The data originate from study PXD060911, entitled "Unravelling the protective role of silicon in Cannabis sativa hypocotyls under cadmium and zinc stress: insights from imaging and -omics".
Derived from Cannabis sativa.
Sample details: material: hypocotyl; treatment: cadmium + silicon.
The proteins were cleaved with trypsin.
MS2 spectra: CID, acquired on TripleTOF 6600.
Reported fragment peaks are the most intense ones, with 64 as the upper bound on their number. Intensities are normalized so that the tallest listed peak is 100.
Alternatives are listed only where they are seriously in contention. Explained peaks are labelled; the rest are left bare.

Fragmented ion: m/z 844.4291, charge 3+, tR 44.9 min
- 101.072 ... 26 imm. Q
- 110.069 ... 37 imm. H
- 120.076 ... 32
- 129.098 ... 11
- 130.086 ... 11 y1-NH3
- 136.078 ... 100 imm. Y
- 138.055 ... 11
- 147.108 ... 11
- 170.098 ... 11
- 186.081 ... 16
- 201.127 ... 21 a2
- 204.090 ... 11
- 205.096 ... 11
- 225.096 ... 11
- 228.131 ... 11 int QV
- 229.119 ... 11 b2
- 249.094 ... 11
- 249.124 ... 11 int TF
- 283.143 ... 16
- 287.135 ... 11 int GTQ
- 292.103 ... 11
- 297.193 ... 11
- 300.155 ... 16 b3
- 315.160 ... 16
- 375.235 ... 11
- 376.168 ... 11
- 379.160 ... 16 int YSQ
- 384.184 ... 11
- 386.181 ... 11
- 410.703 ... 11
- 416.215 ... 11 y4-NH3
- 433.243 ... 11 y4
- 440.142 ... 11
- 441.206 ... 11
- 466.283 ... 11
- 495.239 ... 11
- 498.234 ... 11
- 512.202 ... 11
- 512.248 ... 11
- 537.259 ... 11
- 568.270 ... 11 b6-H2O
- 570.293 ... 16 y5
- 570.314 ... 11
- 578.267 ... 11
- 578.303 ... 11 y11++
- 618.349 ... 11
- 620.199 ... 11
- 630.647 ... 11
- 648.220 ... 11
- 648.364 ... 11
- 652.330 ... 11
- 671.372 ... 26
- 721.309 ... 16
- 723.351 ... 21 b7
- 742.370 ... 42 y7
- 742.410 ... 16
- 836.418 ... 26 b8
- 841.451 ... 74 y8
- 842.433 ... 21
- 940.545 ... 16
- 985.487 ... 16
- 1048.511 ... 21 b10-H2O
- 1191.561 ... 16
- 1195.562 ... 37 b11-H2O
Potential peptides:
1) DLAGTQHIETFYSQVVATHQSAK (0.90)
Monoisotopic mass: 2530.2452 Da; Error: +8.0 ppm; Explained intensity: 51%